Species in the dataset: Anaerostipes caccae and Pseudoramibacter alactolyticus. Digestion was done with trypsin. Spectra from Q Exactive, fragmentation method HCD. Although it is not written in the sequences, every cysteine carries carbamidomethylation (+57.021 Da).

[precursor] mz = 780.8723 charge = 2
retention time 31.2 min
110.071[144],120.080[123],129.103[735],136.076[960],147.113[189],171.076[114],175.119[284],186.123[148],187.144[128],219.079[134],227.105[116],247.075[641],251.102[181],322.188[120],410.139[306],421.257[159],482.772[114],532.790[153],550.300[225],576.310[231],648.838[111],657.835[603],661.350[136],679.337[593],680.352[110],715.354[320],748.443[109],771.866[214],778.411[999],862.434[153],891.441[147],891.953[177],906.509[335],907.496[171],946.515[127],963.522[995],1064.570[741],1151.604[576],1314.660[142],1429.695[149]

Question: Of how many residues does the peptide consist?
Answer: Peptide length = 13 residues.

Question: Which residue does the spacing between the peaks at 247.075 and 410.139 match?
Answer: A difference of 163.064 is observed; it matches tyrosine (Y), residue mass 163.063.

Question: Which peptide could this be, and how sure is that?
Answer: MDYSTGKVEEVFR [99%]

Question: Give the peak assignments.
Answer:
120.080: imm F
136.076: imm Y
175.119: y1
186.123: int GK
219.079: a2
247.075: b2
251.102: int YS
322.188: y2
410.139: b3
421.257: y3
532.790: y9++
550.300: y4
576.310: y10++
648.838: y11-H2O++
657.835: y11++
679.337: y5
715.354: y12++
771.866: parent-H2O++
778.411: y6
906.509: y7
946.515: y8-NH3
963.522: y8
1064.570: y9
1151.604: y10
1314.660: y11
1429.695: y12

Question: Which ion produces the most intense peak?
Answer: m/z 778.411 = y6; the last 6 residues (VEEVFR), charge 1+.

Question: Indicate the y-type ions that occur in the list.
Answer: y1, y2, y3, y4, y5, y6, y7, y8, y9, y10, y11 and y12.

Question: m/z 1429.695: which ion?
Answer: m/z 1429.695 is labelled y12, which refers to the last 12 residues (DYSTGKVEEVFR), charge 1+.